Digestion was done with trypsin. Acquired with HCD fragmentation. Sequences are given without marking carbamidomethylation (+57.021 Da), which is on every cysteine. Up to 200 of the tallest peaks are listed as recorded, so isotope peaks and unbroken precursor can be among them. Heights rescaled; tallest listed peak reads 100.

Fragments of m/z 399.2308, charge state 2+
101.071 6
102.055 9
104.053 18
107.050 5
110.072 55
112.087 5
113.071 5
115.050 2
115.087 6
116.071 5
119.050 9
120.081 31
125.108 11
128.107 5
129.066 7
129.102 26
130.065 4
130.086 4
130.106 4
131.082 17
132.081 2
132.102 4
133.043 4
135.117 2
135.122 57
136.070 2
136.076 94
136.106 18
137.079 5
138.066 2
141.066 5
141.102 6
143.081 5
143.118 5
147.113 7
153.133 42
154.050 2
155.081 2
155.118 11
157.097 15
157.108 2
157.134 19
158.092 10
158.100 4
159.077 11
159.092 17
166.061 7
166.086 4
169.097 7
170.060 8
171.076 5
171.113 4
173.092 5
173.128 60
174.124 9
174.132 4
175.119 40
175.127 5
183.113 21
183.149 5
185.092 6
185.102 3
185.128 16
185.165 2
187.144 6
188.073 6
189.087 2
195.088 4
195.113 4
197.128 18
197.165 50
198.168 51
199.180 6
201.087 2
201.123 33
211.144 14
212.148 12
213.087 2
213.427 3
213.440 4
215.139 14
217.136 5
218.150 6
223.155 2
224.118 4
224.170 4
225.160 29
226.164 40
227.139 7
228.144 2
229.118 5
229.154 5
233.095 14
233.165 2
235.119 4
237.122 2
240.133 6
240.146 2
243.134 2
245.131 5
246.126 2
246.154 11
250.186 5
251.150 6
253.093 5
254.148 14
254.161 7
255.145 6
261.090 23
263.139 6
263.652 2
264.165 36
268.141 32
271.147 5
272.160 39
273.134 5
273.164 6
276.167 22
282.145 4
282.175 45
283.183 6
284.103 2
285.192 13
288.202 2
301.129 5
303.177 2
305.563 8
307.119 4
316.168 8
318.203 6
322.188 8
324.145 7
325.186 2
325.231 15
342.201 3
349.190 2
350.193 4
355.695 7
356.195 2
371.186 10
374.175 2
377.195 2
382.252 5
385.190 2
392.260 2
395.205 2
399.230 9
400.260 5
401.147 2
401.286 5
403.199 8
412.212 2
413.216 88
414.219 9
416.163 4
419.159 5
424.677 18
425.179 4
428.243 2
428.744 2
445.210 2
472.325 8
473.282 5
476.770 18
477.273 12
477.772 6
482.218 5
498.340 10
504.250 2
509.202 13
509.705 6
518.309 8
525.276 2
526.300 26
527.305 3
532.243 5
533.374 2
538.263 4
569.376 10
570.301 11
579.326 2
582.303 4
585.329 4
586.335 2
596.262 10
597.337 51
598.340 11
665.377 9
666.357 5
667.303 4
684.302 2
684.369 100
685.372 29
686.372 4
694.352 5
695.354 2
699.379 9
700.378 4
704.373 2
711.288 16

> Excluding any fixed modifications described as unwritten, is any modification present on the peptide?
Yes, the following: a heavy SILAC label on K7.

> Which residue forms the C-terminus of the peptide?
K = lysine.

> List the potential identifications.
LSAIMEK(+6)
Assignment confidence: very strong, 99%

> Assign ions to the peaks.
y1	153.133
y2	282.175
y3	413.216
y4	526.300
y4 2+	263.652
y5	597.337
y6	684.369
b2	201.123
b3	272.160
y1-H2O	135.122
y1-NH3	136.106
y2-H2O	264.165
y3-H2O	395.205
y5-H2O	579.326
y6-H2O	666.357
b2-H2O	183.113
b3-H2O	254.148
a2	173.128
prec 2+	399.230
int AIM	316.168
int IME	374.175
int SAIM	403.199
int AIME	445.210
Imm-E	102.055
Imm-M	104.053
a2 isotope	174.132
b3 isotope	273.164
y3 isotope	414.219
y4 isotope	527.305
y5 isotope	598.340
y6 isotope	685.372
y6 2nd isotope	686.372

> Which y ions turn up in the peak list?
y1, y2, y3, y4, y5 and y6.